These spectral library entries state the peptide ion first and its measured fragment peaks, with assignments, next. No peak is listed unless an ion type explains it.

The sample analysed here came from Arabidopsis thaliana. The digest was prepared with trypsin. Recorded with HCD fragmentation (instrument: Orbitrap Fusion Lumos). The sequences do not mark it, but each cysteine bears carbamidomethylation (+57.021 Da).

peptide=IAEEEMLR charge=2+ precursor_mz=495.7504
102.055 <4.7> = immonium E
104.053 <2.9> = immonium M
157.134 <54.8> = a2+
158.092 <3.9> = y1-NH3+
173.092 <5.6> = int. AE-CO
175.119 <17.2> = y1+
185.129 <41.3> = b2+
201.087 <10.0> = int. AE
241.083 <4.1> = int. EE-H2O
259.094 <2.6> = int. EE
271.176 <3.0> = y2-NH3+
288.203 <7.4> = y2+
314.170 <4.5> = b3+
370.126 <4.1> = int. EEE-H2O
388.136 <2.9> = int. EEE
419.247 <10.7> = y3+
530.278 <2.6> = y4-H2O+
548.286 <22.7> = y4+
677.330 <35.9> = y5+
788.360 <11.6> = y6-H2O+
806.372 <97.2> = y6+
859.400 <4.4> = y7-H2O+
877.409 <100.0> = y7+
Confidence in the match: very high

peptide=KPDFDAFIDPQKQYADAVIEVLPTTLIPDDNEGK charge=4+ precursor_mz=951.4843
171.112 <3.2> = int. AV
181.096 <3.4> = int. PT-H2O
199.107 <3.1> = int. PT
201.122 <2.9> = int. ID-CO
204.133 <4.6> = y2+
213.159 <2.5> = int. VI
215.138 <4.5> = int. TL
226.154 <2.9> = b2+
229.117 <3.0> = int. ID
243.133 <11.9> = int. IE
282.144 <11.6> = int. PTT-H2O
300.155 <6.7> = int. PTT
328.113 <2.9> = int. PDD
341.181 <2.6> = b3+
342.200 <3.5> = int. VIE
357.174 <2.2> = int. ADAV
387.668 <2.7> = y7++
413.239 <14.2> = int. AVIE
442.156 <4.0> = int. PDDN
447.218 <6.3> = y4+
475.185 <2.1> = int. PDFD
526.323 <8.1> = int. PTTLI
562.248 <8.5> = y5+
571.199 <7.9> = int. PDDNE
603.277 <3.6> = b5+
627.304 <3.6> = b16+++
627.634 <4.6> = b16+++ isotope
650.327 <5.1> = y12++
650.978 <2.5> = b17+++
651.313 <4.1> = b17+++ isotope
674.314 <5.2> = b6+
756.317 <5.1> = y7-H2O+
757.307 <7.0> = y7-NH3+
765.885 <3.0> = b13++
766.386 <4.9> = b13++ isotope
774.327 <100.0> = y7+
821.385 <9.1> = b7+
847.418 <3.4> = b14++
882.933 <3.7> = b15++
887.414 <20.6> = y8+
934.469 <15.0> = b8+
940.450 <15.7> = b16++
967.465 <4.4> = b17-NH3++
975.968 <31.6> = b17++
1000.495 <8.4> = y9+
1016.486 <2.7> = b18-H2O++
1025.501 <41.9> = b18++
1031.485 <2.4> = b9-H2O+
1032.498 <3.0> = b9-H2O+ isotope
1049.496 <30.3> = b9+
1082.039 <7.8> = b19++
1082.540 <12.2> = b19++ isotope
1101.542 <7.6> = y10+
1138.047 <2.2> = b20-NH3++
1196.097 <5.6> = b21++
1196.599 <9.5> = b21++ isotope
1202.596 <4.8> = y11+
1243.625 <3.7> = b22-H2O++
1252.643 <6.0> = b22++
1274.605 <4.8> = b11+
1281.627 <3.6> = y12-H2O+
1282.634 <4.5> = y12-H2O+ isotope
1299.643 <35.7> = y12+
1342.683 <2.4> = b24-H2O++
1412.715 <2.8> = y13+
1530.775 <2.1> = b13+
Confidence in the match: very high

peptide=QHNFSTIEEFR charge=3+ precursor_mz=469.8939
158.092 <9.7> = y1-NH3+
175.118 <41.1> = y1+
248.114 <7.6> = b2-H2O+
249.097 <8.9> = b2-NH3+
266.123 <7.2> = b2+
305.161 <8.2> = y2-NH3+
322.187 <44.6> = y2+
363.142 <12.6> = b3-NH3+
380.167 <8.0> = b3+
451.230 <30.5> = y3+
509.224 <7.1> = b4-H2O+
510.212 <15.3> = b4-NH3+
562.265 <15.3> = y4-H2O+
580.273 <100.0> = y4+
693.360 <38.0> = y5+
697.309 <14.7> = b6-H2O+
715.318 <8.5> = b6+
794.404 <12.8> = y6+
Confidence in the match: very high

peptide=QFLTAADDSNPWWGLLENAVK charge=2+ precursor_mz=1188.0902
159.091 <7.5> = immonium W
173.091 <8.9> = int. TA
186.088 <5.8> = int. NA
197.128 <10.5> = int. LT-H2O
215.139 <12.1> = int. LT
246.181 <8.7> = y2+
248.139 <51.0> = a2+
256.144 <7.3> = int. PW-CO
258.123 <22.1> = b2-H2O+
259.106 <8.3> = b2-NH3+
261.159 <7.2> = int. FL
276.134 <58.5> = b2+
284.139 <15.9> = int. PW
315.129 <8.6> = int. ENA
317.218 <12.5> = y3+
344.197 <11.9> = int. FLT-H2O
359.155 <5.9> = int. TAAD
362.206 <6.0> = int. FLT
371.206 <19.5> = b3-H2O+
372.192 <23.1> = b3-NH3+
373.137 <8.0> = int. AADD
389.218 <42.8> = b3+
414.235 <5.7> = y4-NH3+
431.261 <29.7> = y4+
470.221 <7.8> = int. PWW
472.250 <16.7> = b4-H2O+
473.240 <33.8> = b4-NH3+
490.266 <10.4> = b4+
542.290 <6.1> = y5-H2O+
543.288 <14.6> = b5-H2O+
544.278 <18.4> = b5-NH3+
560.303 <31.8> = y5+
614.331 <7.9> = b6-H2O+
615.316 <10.4> = b6-NH3+
632.333 <5.8> = b6+
640.326 <15.2> = int. PWWGL
673.388 <42.9> = y6+
729.352 <8.6> = b7-H2O+
753.405 <8.9> = int. PWWGLL
786.471 <12.4> = y7+
826.469 <6.3> = y8-NH3+
843.493 <98.0> = y8+
931.416 <6.8> = b9-H2O+
1012.549 <5.4> = y9-NH3+
1029.570 <50.5> = y9+
1179.069 <6.2> = parent-H2O++
1215.645 <12.6> = y10+
1294.685 <6.0> = y11-H2O+
1295.675 <9.6> = y11-NH3+
1312.699 <100.0> = y11+
1426.741 <13.5> = y12+
1628.791 <11.6> = y14+
1743.831 <15.2> = y15+
1744.830 <20.3> = y15+ isotope
1814.868 <18.7> = y16+
1885.891 <10.1> = y17+
1886.896 <14.7> = y17+ isotope
Confidence in the match: very high